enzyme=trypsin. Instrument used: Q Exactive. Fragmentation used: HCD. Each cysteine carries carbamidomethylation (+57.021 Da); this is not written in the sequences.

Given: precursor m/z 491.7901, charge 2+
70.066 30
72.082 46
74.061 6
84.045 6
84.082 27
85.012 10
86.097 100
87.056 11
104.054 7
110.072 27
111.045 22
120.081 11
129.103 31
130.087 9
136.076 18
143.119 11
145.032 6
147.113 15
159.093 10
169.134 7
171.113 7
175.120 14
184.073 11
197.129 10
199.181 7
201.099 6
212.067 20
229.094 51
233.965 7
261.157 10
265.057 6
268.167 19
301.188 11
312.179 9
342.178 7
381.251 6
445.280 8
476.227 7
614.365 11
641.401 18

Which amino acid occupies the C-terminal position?
Lysine, i.e. K.

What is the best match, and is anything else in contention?
- NNIPVALNK | near certain, 99%

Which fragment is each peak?
70.066: imm P, 72.082: imm V, 84.082: imm K-NH3, 86.097: imm L/I, 87.056: a(1), 129.103: y(1)-H2O, 130.087: y(1)-NH3, 143.119: VA-CO internal, 147.113: y(1), 169.134: PV-CO internal, 171.113: VA internal, 197.129: PV internal, 201.099: a(2), 212.067: b(2)-NH3, 229.094: b(2), 261.157: y(2), 268.167: PVA internal, 342.178: b(3), 381.251: IPVA internal, 445.280: y(4), 641.401: y(6)

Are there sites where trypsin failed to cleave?
No site was missed.

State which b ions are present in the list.
b2 and b3.

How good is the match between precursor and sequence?
The m/z calculates to 491.7876, so the error is +5.0 ppm.

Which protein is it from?
Similar to NADH oxidase (kustd1906, Q1PZY3, Kuenenia stuttgartiensis), residues 462 to 470 (not unique: other genes encoding it, 2).